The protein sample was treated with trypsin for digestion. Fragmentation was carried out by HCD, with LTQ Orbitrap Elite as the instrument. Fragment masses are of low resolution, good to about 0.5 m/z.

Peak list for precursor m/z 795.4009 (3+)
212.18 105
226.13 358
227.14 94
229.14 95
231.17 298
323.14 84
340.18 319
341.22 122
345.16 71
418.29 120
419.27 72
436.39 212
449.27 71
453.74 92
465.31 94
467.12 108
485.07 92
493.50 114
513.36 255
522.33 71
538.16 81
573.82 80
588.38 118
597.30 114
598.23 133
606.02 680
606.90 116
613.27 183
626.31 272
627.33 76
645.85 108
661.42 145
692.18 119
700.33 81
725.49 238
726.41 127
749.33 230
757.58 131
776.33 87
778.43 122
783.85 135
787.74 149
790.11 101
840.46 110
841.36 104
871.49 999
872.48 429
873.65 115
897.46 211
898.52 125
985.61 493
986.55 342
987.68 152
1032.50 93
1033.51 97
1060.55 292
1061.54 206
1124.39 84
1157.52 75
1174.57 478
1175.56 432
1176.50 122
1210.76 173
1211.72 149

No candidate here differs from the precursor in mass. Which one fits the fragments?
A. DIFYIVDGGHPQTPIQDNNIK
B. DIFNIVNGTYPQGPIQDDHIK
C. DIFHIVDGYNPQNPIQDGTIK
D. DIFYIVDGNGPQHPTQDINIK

It is C, DIFHIVDGYNPQNPIQDGTIK. b and y ions matched: 1 for A, 3 for B, 19 for C and 3 for D.

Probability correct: 0.99
Assignments: 871.49 [y8]; 606.02 [y11^2+]; 985.61 [y9]; 1174.57 [b10]; 1175.56 [b10 isotope]; 872.48 [y8 isotope]; 986.55 [y9 isotope]; 1060.55 [b9]; 626.31 [b5]; 513.36 [b4]; 725.49 [b6]; 436.39 [y8^2+]; 897.46 [b8]; 1061.54 [b9 isotope]; 1210.76 [y11]; 1211.72 [y11 isotope]; 661.42 [y6]; 757.58 [b13^2+]; 726.41 [b6 isotope]; 898.52 [b8 isotope]; 418.29 [y4]; 493.50 [y9^2+]; 840.46 [b7]; 229.14 [b2]; 700.33 [b12^2+]; 1157.52 [b10-NH3]; 449.27 [b8^2+]